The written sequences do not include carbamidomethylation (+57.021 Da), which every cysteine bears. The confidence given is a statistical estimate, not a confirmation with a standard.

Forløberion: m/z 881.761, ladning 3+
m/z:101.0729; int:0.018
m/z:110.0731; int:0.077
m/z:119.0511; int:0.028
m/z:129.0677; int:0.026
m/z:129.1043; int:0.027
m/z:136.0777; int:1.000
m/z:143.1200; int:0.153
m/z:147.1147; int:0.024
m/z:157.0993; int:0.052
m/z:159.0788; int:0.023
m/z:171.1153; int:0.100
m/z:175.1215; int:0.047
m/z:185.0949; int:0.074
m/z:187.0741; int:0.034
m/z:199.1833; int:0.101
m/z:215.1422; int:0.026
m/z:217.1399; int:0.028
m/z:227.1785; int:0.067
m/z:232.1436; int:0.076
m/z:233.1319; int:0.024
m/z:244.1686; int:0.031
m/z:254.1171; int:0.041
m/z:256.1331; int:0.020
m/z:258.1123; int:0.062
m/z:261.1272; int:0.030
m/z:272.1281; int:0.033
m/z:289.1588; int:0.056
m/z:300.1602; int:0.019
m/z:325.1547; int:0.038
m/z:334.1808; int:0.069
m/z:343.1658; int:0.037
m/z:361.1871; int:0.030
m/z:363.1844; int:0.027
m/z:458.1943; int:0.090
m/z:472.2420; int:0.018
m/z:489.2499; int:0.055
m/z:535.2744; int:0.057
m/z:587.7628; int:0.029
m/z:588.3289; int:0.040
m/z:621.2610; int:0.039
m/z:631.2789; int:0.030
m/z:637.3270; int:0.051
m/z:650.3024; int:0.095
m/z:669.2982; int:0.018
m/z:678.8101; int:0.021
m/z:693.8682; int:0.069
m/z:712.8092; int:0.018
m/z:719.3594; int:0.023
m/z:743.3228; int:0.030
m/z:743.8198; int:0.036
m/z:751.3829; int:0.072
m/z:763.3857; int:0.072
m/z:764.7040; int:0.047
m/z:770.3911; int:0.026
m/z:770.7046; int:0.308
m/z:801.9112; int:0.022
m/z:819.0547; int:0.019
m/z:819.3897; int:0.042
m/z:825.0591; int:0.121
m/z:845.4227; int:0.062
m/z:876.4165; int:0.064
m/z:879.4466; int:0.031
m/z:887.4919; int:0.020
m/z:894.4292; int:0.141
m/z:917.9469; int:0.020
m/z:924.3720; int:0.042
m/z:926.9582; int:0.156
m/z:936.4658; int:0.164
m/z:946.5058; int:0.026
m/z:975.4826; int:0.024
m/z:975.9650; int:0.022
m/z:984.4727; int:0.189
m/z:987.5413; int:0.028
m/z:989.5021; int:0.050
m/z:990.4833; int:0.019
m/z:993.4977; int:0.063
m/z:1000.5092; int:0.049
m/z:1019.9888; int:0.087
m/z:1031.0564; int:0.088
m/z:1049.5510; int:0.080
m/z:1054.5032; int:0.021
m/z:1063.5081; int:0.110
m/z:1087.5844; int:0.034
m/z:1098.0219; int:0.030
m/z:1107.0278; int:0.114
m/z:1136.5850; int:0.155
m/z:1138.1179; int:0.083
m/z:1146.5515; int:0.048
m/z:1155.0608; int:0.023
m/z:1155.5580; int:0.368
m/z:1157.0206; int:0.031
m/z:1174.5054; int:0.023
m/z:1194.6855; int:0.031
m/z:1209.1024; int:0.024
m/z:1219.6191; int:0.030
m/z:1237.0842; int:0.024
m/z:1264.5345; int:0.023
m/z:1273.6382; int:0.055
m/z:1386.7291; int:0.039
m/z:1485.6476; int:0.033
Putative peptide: GIYPSSAN[+0.9840]YSTDLHSLGQYVQEGR, secure, 99%
Modifications: deamidation on N8
Monoisotopic mass: 2642.2249 Da
Bonds covered: 20 of 23
Protein match: Glucose-6-phosphate isomerase (pgi, A0A1D2LA04)
Location: 298-321
Organism: Brochothrix thermosphacta
Precursor neutral mass: 2642.261 Da
Stretches of unproven order: G1-I2, T11-D12, Y19-V20
Ion assignments:
136.0777 → imm(Y)
1155.5580 → y21++
770.7046 → y21+++
984.4727 → y17++
936.4658 → y8+
926.9582 → y16++
1136.5850 → y10+
143.1200 → a2+
825.0591 → y22+++
1107.0278 → y20++
1063.5081 → y19++
171.1153 → b2+
458.1943 → int PSSAN[+0.9840]
1019.9888 → y18++
1049.5510 → y9+
110.0731 → imm(H)
232.1436 → y2+
185.0949 → int PS
751.3829 → y6+
334.1808 → b3+
693.8682 → y12++
258.1123 → int QE
845.4227 → y15++
489.2499 → y4+
1273.6382 → y11+
157.0993 → int PS-CO
637.3270 → y11++
1146.5515 → y21-H2O++
175.1215 → y1+
254.1171 → int PSS-H2O
1386.7291 → y12+
621.2610 → int PSSAN[+0.9840]Y
343.1658 → int PSSA
187.0741 → int AN[+0.9840]
272.1281 → int PSS
879.4466 → y7+
361.1871 → y3+
1098.0219 → y20-H2O++
261.1272 → int YP
233.1319 → int YP-CO
1237.0842 → y22++
159.0788 → int SA
975.9650 → y17-NH3++
801.9112 → y14++
1054.5032 → y19-H2O++
917.9469 → y16-H2O++
101.0729 → imm(Q)

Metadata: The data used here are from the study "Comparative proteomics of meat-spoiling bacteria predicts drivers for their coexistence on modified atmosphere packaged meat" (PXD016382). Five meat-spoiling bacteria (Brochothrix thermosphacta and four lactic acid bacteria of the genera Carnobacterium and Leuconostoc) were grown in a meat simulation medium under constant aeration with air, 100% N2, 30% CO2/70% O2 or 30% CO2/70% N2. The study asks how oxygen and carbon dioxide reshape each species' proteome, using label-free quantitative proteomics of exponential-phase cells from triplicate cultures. Experimental condition: material: bacterial cells; medium: meat simulation medium; time: exponential growth phase. The digestion used trypsin. Instrument: Q Exactive HF-X (fragmentation by HCD).